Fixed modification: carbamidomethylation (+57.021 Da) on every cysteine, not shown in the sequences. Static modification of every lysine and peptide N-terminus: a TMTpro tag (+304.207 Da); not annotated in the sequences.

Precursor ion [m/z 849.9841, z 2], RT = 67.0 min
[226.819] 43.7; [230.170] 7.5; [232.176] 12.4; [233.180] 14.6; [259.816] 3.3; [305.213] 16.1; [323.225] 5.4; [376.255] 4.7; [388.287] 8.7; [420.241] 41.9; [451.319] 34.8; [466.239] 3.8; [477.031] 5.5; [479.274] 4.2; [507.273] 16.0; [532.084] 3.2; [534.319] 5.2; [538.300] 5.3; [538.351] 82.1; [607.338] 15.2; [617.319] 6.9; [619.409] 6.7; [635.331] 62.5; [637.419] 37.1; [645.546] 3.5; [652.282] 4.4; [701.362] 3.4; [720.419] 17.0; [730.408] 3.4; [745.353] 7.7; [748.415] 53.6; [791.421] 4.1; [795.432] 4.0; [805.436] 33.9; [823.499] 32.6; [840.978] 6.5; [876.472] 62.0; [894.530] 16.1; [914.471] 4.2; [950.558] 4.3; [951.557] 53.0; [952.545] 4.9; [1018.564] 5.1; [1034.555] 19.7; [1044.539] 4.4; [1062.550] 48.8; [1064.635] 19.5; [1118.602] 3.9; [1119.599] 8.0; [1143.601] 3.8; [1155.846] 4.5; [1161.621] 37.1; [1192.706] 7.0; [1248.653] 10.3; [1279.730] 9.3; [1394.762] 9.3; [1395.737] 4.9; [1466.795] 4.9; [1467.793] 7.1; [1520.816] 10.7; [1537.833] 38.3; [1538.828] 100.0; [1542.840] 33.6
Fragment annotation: y1+ at 451.32, y2+ at 538.35, y3+ at 637.42, y4+ at 823.50, y5+ at 894.53, y6+ at 951.56, y7+ at 1064.64, y8+ at 1192.71, y9+ at 1279.73, b1+ at 420.24, b2+ at 507.27, b3+ at 635.33, b4+ at 748.42, b5+ at 805.44, b6+ at 876.47, b7+ at 1062.55, b8+ at 1161.62, b9+ at 1248.65, y3-H2O+ at 619.41, b3-H2O+ at 617.32, b4-H2O+ at 730.41, b7-H2O+ at 1044.54, b8-H2O+ at 1143.60, a2+ at 479.27, a3+ at 607.34, a4+ at 720.42, a7+ at 1034.56, p-H2O++ at 840.98, whole tag at 305.21
Suggested sequence: DSQIGAWVSK
Chance of being right: 99%
PTMs: only the fixed ones
Error: -3.6 ppm
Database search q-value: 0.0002
Stretches of unproven order: none

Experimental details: Digested with trypsin. Mass spectrometer used: Orbitrap Fusion Lumos.